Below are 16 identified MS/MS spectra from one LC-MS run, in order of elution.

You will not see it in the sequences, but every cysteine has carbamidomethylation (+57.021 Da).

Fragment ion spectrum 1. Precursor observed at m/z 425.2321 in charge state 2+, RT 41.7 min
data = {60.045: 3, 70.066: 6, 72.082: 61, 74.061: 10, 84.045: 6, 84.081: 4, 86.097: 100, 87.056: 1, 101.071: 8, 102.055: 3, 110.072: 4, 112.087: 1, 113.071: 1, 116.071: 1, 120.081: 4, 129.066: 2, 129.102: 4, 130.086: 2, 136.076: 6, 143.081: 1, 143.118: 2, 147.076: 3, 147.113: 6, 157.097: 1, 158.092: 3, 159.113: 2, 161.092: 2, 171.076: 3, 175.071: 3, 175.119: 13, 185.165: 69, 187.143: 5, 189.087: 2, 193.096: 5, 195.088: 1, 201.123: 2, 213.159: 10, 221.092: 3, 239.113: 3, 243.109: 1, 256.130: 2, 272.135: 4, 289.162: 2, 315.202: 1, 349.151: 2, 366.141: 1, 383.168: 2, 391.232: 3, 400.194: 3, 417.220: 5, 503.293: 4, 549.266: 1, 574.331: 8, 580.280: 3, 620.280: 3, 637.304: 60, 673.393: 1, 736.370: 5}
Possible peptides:
1) LVGYQNR 99%
Modifications: none; Cleavages seen: 6 of 6
Assigned peaks:
y1	175.119
y2	289.162
y3	417.220
y4	580.280
y5	637.304
y6	736.370
b2	213.159
y1-NH3	158.092
y2-NH3	272.135
y3-NH3	400.194
y5-NH3	620.280
a2	185.165
int(VG-CO)	129.102
int(VG)	157.097
int(GY-CO)	193.096
int(GY)	221.092
int(QN)	243.109
int(GYQ)	349.151
Imm-V	72.082
Imm-Q-NH3	84.045
Imm-L/I	86.097
Imm-N	87.056
Imm-Q	101.071
Imm-R-NH3	112.087
Imm-Y	136.076

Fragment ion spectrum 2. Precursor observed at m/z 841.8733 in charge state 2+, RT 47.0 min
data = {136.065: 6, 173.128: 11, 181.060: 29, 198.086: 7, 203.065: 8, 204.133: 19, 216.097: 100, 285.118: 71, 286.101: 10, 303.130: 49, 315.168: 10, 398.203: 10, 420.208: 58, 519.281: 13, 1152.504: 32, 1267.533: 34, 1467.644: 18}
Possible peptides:
1) SQSLDSSDDTQVSEGK 90%
Modifications: none; Cleavages seen: 7 of 15
Assigned peaks:
y2	204.133
y4	420.208
y5	519.281
y11	1152.504
y12	1267.533
y14	1467.644
b2	216.097
b3	303.130
y3-H2O	315.168
b2-H2O	198.086
b3-H2O	285.118
b3-NH3	286.101
b4-H2O	398.203
int(DS)	203.065

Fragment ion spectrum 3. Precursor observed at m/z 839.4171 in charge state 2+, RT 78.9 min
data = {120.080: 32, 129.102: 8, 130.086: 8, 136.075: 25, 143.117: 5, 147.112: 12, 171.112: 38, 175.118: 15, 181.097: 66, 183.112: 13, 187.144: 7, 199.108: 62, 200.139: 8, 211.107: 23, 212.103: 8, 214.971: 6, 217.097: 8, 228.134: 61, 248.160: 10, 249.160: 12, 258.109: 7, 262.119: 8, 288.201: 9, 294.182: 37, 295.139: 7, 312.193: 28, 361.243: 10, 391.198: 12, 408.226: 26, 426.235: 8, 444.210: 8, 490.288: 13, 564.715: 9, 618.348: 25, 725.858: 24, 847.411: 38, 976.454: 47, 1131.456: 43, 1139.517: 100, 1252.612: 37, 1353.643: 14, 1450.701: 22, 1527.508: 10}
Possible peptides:
1) LNPTIYENDQELTK 99%
Modifications: none; Cleavages seen: 11 of 13
Assigned peaks:
y1	147.112
y2	248.160
y3	361.243
y4	490.288
y5	618.348
y7	847.411
y8	976.454
y9	1139.517
y10	1252.612
y11	1353.643
y12	1450.701
y12++	725.858
b2	228.134
b4	426.235
y1-H2O	129.102
y1-NH3	130.086
b2-NH3	211.107
b4-H2O	408.226
a2	200.139
int(PT-CO)	171.112
int(PT-H2O)	181.097
int(PT)	199.108
int(NP)	212.103
int(QE)	258.109
int(PTI-H2O)	294.182
int(PTI)	312.193
Imm-Y	136.075

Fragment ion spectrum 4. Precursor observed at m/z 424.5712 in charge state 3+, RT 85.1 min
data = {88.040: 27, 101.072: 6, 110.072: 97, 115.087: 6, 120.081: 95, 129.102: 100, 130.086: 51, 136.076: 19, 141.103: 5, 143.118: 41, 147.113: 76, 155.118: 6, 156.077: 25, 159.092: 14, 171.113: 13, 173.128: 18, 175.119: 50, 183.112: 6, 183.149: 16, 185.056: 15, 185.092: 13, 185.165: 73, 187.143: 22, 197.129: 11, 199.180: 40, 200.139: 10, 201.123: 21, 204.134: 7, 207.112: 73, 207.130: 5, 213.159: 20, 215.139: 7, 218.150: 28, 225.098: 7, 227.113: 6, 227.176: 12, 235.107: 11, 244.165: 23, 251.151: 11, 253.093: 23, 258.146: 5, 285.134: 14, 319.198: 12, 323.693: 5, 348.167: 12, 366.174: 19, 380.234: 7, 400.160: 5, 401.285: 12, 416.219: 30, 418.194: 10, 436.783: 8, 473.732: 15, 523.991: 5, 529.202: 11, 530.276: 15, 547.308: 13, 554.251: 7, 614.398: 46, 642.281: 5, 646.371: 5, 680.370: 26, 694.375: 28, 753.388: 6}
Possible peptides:
1) VLLDHFEVTAK 99%
Modifications: none; Cleavages seen: 8 of 10
Assigned peaks:
y1	147.113
y2	218.150
y3	319.198
y5	547.308
y6	694.375
y7++	416.219
y8++	473.732
y9++	530.276
b2	213.159
y1-H2O	129.102
y1-NH3	130.086
y2-H2O	200.139
y2-NH3	201.123
a2	185.165
int(LL-CO)	199.180
int(DH-CO)	225.098
int(LL)	227.176
int(DH)	253.093
int(HF)	285.134
int(LDH)	366.174
int(DHF)	400.160
int(DHFE)	529.202
Imm-D	88.040
Imm-H	110.072
Imm-F	120.081

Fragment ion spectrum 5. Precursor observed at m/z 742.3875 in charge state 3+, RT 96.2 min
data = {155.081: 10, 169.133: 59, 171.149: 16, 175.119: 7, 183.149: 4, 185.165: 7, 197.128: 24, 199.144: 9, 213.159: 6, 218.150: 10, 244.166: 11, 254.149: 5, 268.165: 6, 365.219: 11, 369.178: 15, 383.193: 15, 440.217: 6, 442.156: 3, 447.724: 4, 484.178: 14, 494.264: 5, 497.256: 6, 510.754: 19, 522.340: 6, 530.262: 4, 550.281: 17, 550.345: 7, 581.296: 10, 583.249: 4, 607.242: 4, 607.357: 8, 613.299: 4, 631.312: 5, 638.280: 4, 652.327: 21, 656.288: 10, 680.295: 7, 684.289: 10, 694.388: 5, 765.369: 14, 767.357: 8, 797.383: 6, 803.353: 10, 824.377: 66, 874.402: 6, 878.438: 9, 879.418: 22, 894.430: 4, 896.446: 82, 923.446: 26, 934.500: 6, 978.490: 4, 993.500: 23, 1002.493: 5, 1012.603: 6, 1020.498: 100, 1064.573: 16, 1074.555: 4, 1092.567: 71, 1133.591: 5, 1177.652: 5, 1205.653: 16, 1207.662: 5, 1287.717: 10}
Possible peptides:
1) VLTVHGSSDPVIPVGDASEFAK 99%
Modifications: none; Cleavages seen: 15 of 21
Assigned peaks:
y2	218.150
y3	365.219
y4	494.264
y5	581.296
y6	652.327
y7	767.357
y8	824.377
y9	923.446
y10	1020.498
y10++	510.754
y11	1133.591
b2	213.159
b6	607.357
b7	694.388
b9	896.446
b10	993.500
b10++	497.256
b11	1092.567
b12	1205.653
y10-H2O	1002.493
b9-H2O	878.438
b11-H2O	1074.555
a2	185.165
a11	1064.573
a12	1177.652
int(PV-CO)	169.133
int(PV)	197.128
int(PVG)	254.149
int(PVGD)	369.178
int(PVGDA)	440.217

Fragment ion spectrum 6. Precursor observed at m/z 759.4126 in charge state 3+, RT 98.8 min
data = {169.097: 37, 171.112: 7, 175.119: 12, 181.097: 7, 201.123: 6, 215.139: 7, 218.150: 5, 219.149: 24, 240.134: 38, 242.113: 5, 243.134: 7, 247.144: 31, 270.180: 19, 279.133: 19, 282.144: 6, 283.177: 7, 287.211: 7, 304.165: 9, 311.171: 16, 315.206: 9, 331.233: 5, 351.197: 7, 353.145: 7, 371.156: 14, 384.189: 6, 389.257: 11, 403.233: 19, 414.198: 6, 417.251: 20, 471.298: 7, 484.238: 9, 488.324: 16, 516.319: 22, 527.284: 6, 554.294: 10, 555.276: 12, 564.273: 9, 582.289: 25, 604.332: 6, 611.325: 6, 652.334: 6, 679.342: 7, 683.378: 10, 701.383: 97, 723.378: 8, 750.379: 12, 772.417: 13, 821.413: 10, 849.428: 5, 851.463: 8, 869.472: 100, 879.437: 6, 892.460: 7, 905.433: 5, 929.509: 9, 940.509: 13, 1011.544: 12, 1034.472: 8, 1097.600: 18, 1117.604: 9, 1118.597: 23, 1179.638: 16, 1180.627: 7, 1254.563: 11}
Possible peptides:
1) VFVGLPTTGGPAPAAAPAPGSELAK 99%
Modifications: none; Cleavages seen: 13 of 24
Assigned peaks:
y2	218.150
y3	331.233
y6	604.332
y7	701.383
y7++	351.197
y8	772.417
y9	869.472
y10	940.509
y11	1011.544
y13	1179.638
b2	247.144
b4	403.233
b5	516.319
b10	929.509
b12	1097.600
y2-NH3	201.123
y7-H2O	683.378
y9-H2O	851.463
a2	219.149
a5	488.324
int(PA)	169.097
int(GL)	171.112
int(EL-CO)	215.139
int(APA)	240.134
int(PGS)	242.113
int(EL)	243.134
int(VGL)	270.180
int(FVG)	304.165
int(APAA)	311.171
int(PGSE)	371.156
int(PTTGG)	414.198
int(FVGL)	417.251
int(PGSEL)	484.238
int(PGSELA)	555.276

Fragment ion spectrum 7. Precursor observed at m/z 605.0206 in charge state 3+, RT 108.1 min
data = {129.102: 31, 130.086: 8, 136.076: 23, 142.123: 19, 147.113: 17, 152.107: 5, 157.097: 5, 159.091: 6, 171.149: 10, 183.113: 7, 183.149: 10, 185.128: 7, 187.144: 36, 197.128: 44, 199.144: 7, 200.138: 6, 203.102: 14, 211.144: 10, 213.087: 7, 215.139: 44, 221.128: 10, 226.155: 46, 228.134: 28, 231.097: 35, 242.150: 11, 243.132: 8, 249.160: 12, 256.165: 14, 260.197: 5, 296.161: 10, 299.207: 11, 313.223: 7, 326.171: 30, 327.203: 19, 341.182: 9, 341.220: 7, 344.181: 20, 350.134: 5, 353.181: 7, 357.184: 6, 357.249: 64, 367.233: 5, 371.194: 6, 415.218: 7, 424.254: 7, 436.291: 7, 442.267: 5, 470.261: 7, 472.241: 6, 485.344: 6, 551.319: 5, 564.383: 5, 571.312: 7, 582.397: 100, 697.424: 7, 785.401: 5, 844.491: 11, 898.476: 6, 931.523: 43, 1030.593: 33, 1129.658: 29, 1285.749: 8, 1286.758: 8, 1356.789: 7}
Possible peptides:
1) ITEIAGVVVSFDPKPIK 99%
Modifications: none; Cleavages seen: 14 of 16
Assigned peaks:
y1	147.113
y2	260.197
y3	357.249
y4	485.344
y5	582.397
y6	697.424
y7	844.491
y8	931.523
y9	1030.593
y10	1129.658
y12	1285.749
y13	1356.789
b2	215.139
b3	344.181
y1-H2O	129.102
y1-NH3	130.086
b2-H2O	197.128
b3-H2O	326.171
a2	187.144
int(GV)	157.097
int(VV-CO)	171.149
int(PI-CO)	183.149
int(IA)	185.128
int(VV)	199.144
int(TE-CO)	203.102
int(PI)	211.144
int(DP)	213.087
int(PK)	226.155
int(AGV)	228.134
int(TE)	231.097
int(IAG)	242.150
int(EI)	243.132
int(GVV)	256.165
int(AGVV)	327.203
int(DPK)	341.182
int(IAGV)	341.220
int(SFD)	350.134
int(EIAG)	371.194
int(TEIA)	415.218
int(PKPI)	436.291
y12 13C	1286.758

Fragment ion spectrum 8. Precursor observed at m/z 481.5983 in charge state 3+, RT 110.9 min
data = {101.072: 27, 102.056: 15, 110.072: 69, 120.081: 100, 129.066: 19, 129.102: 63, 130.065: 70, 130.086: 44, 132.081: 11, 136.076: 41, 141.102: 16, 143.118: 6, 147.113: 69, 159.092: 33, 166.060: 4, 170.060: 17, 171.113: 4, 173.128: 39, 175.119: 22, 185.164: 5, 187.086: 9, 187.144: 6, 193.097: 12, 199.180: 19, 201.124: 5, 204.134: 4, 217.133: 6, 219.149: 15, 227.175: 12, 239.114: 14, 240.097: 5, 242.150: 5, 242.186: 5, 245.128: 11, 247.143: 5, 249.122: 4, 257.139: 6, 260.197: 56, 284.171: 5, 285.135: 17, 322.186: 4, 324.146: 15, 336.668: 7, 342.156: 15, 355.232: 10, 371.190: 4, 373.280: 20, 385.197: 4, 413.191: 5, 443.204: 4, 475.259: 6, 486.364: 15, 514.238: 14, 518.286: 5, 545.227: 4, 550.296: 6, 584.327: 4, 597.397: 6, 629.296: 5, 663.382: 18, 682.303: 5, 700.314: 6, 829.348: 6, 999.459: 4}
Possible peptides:
1) AGFHTWEQLILK 99%
Modifications: none; Cleavages seen: 10 of 11
Assigned peaks:
y1	147.113
y2	260.197
y3	373.280
y3++	187.144
y4	486.364
y9++	584.327
b2	129.066
b4	413.191
b5	514.238
b6	700.314
b7	829.348
y1-H2O	129.102
y1-NH3	130.086
y2-H2O	242.186
y5-NH3	597.397
b6-H2O	682.303
a2	101.072
a4	385.197
int(LI-CO)	199.180
int(LI)	227.175
int(HT)	239.114
int(QL)	242.150
int(FH-CO)	257.139
int(FH)	285.135
int(GFH)	342.156
int(QLI)	355.232
int(EQL)	371.190
int(GFHT)	443.204
Imm-E	102.056
Imm-H	110.072
Imm-F	120.081
Imm-W	159.092

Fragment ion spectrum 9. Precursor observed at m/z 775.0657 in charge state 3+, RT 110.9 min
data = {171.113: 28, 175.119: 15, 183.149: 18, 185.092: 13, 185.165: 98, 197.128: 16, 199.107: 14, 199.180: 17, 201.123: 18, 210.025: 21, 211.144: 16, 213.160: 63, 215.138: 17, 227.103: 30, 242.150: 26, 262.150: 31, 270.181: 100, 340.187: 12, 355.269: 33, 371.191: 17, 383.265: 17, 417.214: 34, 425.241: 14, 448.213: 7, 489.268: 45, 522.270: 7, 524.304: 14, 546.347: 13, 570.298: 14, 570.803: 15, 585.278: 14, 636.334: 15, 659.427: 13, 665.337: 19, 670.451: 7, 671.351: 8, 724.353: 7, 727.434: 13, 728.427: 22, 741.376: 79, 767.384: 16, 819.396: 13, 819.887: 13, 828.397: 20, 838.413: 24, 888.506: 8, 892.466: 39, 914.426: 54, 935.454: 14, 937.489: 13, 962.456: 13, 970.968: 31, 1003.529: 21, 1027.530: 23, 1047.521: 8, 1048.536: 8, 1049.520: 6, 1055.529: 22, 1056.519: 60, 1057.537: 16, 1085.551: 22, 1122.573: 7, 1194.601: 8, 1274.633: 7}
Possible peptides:
1) IVGIIGDQWSDLLGDHRGESR 99%
Modifications: none; Cleavages seen: 10 of 20
Assigned peaks:
y1	175.119
y2	262.150
y4	448.213
y6	741.376
y6++	371.191
y10++	570.298
y14++	828.397
y16++	914.426
y17++	970.968
b2	213.160
b3	270.181
b4	383.265
y6-NH3	724.353
y10-NH3	1122.573
y14-H2O++	819.396
y14-NH3++	819.887
y17-NH3++	962.456
a2	185.165
a4	355.269
int(GI)	171.113
y10++ 13C	570.803

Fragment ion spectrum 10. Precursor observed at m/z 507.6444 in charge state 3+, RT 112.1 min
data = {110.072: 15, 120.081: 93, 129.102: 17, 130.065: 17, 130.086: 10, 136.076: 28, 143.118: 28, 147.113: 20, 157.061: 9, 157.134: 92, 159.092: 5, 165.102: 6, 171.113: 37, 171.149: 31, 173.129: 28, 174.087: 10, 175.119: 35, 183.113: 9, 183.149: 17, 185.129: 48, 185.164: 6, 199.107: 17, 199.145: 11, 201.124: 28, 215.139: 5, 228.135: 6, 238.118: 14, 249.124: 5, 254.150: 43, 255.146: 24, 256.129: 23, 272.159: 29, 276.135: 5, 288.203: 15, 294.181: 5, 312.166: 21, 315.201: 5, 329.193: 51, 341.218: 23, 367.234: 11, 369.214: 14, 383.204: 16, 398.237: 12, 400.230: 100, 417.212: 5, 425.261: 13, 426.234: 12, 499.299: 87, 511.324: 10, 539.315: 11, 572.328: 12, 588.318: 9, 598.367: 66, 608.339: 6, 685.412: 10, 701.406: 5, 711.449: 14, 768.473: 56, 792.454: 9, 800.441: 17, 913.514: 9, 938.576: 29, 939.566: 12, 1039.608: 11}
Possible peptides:
1) ALSLPTGIGIVVAGPR 99%
Modifications: none; Cleavages seen: 10 of 15
Assigned peaks:
y1	175.119
y3	329.193
y3++	165.102
y4	400.230
y5	499.299
y6	598.367
y7	711.449
y8	768.473
y10	938.576
b2	185.129
b3	272.159
y2-NH3	255.146
y3-NH3	312.166
y4-NH3	383.204
b3-H2O	254.150
b4-H2O	367.234
b9-H2O	792.454
a2	157.134
int(GI-CO)	143.118
int(GI)	171.113
int(VV-CO)	171.149
int(LS-CO)	173.129
int(LS-H2O)	183.113
int(PT)	199.107
int(VV)	199.145
int(LS)	201.124
int(GIG)	228.135
int(PTG-H2O)	238.118
int(PTG)	256.129
int(GIGI)	341.218
int(LPTG)	369.214
int(PTGIG)	426.234
int(PTGIGI)	539.315

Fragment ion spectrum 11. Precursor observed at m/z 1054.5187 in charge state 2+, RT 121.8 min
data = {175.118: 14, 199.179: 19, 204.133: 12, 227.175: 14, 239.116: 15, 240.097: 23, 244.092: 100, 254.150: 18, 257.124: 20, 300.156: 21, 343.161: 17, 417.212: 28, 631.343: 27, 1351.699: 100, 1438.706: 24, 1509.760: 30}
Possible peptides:
1) GDAVQQASPAFEYLENALGK 90%
Modifications: none; Cleavages seen: 7 of 19
Assigned peaks:
y2	204.133
y6	631.343
y12	1351.699
y13	1438.706
y14	1509.760
b3	244.092
b4	343.161
int(QQ)	257.124

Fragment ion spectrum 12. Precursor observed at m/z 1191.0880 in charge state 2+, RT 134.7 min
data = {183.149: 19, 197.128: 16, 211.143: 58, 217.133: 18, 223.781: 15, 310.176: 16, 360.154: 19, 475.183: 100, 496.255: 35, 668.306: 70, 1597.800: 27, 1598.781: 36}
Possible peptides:
1) IPVPFDDPAGDYTVLIGDWYK 90%
Modifications: none; Cleavages seen: 5 of 20
Assigned peaks:
y2	310.176
y3	496.255
y5	668.306
y14	1597.800
b2	211.143
a2	183.149
int(PV)	197.128
int(PFD)	360.154
int(PFDD)	475.183

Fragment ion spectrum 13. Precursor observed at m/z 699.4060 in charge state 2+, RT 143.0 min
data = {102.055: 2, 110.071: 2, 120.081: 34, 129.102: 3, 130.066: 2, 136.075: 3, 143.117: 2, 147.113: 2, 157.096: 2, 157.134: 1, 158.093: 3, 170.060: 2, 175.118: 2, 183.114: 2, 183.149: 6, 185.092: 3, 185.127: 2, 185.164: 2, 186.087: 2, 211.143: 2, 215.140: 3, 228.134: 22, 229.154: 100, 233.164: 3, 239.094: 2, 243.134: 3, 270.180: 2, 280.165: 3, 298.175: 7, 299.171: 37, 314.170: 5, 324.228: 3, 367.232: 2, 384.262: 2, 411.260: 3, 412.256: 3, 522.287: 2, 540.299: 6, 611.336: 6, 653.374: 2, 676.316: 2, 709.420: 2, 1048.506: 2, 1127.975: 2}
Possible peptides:
1) INALPSIIEAFPI 90%
Modifications: none; Cleavages seen: 5 of 12
Assigned peaks:
y2	229.154
b2	228.134
b3	299.171
b4	412.256
b7	709.420
y2-H2O	211.143
a4	384.262
int(PS-CO)	157.096
int(AL-CO)	157.134
int(NA-CO)	158.093
int(PS)	185.092
int(AL)	185.127
int(NA)	186.087
int(IE-CO)	215.140
int(IE)	243.134
int(LPS-H2O)	280.165
int(LPS)	298.175
int(IEA)	314.170
int(LPSI)	411.260
int(PSIIE)	540.299
int(PSIIEA)	611.336
Imm-E	102.055
Imm-F	120.081

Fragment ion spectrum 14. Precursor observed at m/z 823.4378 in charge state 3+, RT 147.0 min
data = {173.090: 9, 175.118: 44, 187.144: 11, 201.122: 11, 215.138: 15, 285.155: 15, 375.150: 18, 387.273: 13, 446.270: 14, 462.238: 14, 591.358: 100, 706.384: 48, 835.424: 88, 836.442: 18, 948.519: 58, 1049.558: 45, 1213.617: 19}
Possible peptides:
1) ATSDLLLVQSDLYTLEDGFVIR 90%
Modifications: none; Cleavages seen: 9 of 21
Assigned peaks:
y1	175.118
y3	387.273
y5	591.358
y6	706.384
y7	835.424
y8	948.519
y9	1049.558
b2	173.090
b4	375.150
int(TL-CO)	187.144
int(TL)	215.138

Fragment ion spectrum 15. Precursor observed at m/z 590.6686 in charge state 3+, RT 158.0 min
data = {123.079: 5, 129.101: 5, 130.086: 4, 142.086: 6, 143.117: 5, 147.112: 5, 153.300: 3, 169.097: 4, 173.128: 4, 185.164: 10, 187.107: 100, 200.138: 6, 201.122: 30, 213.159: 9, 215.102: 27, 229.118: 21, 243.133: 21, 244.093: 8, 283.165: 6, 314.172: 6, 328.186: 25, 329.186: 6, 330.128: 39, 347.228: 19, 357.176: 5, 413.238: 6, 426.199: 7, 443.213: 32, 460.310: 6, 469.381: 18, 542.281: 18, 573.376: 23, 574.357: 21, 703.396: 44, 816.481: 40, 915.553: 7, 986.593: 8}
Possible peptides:
1) DVDLVIEAVIENISLK 99%
Modifications: none; Cleavages seen: 12 of 15
Assigned peaks:
y1	147.112
y3	347.228
y4	460.310
y5	574.357
y6	703.396
y7	816.481
y8	915.553
y9	986.593
b2	215.102
b3	330.128
b4	443.213
b5	542.281
y1-H2O	129.101
y1-NH3	130.086
a2	187.107
int(IS-CO)	173.128
int(LV-CO)	185.164
int(IS)	201.122
int(LV)	213.159
int(DL)	229.118
int(IE)	243.133
int(EN)	244.093
int(IEA)	314.172
int(VDL)	328.186
int(IEN)	357.176
int(VIEA)	413.238

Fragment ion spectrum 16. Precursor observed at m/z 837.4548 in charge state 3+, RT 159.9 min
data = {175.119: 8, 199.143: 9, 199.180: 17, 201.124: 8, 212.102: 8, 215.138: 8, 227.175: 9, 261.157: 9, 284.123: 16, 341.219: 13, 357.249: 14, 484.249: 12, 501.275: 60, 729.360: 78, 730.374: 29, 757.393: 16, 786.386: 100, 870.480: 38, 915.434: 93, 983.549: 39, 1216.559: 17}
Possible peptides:
1) ILNMVEGILLVVDSVEGPMPQTR 90%
Modifications: none; Cleavages seen: 11 of 22
Assigned peaks:
y1	175.119
y4	501.275
y6	729.360
y7	786.386
y8	915.434
y11	1216.559
b2	227.175
b3	341.219
b7	757.393
b8	870.480
b9	983.549
y4-NH3	484.249
a2	199.180
int(VV)	199.143
int(EGP)	284.123

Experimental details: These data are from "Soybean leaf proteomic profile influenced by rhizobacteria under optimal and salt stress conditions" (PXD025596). The biological source of the sample is Glycine max. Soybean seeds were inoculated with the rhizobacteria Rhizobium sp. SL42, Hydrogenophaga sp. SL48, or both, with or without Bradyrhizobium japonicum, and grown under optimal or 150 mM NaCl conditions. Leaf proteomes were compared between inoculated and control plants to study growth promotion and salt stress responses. Conditions of this sample: material: leaf; setting: growth chamber, vermiculite; time: 28 days after planting. Protein cleavage by trypsin. The instrument used was Q Exactive HF.